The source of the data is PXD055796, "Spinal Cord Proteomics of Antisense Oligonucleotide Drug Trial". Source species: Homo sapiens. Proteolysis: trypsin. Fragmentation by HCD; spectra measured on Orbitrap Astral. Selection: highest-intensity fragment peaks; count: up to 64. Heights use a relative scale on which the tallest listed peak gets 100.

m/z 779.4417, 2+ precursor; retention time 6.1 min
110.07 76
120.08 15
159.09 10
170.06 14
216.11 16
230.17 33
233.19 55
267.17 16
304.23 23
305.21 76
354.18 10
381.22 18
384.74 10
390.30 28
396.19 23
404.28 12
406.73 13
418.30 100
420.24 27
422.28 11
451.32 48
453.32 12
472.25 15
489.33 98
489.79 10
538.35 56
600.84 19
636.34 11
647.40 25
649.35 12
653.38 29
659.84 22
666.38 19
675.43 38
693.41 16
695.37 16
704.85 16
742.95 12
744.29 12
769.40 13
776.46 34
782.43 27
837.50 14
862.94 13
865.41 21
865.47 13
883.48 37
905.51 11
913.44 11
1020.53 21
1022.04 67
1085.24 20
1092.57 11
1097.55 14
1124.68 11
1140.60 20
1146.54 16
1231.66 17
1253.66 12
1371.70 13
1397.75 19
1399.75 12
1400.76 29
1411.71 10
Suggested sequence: (+304.21)-IAWTEDSK(+304.21) (near certain, 99%)
Calculated mass: 1556.8696 Da; Explained intensity: 42%; Bond coverage: 7 of 7; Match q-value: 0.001; From protein: WD repeat-containing protein 1 (WDR1, O75083); Location: 108-115; Observed mass: 1556.869 Da; Specificity: one end was not made by the enzyme
Interpreted peaks:
451.32,y1
538.35,y2
653.38,y3
782.43,y4
883.48,y5
1140.60,y7
418.30,b1
489.33,b2
675.43,b3
776.46,b4
905.51,b5
1020.53,b6
865.47,y5-H2O
390.30,a1
159.09,Imm-W
305.21,cleaved tag